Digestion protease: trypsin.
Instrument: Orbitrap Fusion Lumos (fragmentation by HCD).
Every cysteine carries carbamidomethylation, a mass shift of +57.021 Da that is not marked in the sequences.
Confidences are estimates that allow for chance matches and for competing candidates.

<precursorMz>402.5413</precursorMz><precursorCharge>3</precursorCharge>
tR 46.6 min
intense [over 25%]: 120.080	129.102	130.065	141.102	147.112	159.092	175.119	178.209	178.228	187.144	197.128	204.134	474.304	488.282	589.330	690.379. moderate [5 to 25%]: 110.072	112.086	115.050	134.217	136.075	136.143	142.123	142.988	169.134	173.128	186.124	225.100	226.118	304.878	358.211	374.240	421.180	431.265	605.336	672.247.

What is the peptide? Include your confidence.
K[GG]MGWTGGGLGK (very high)

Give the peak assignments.
y1-H2O (129.102); y1 (147.112); imm. W (159.092); y2-H2O (186.124); y2 (204.134); y4 (374.240); y5 (431.265); y6 (488.282); y7 (589.330)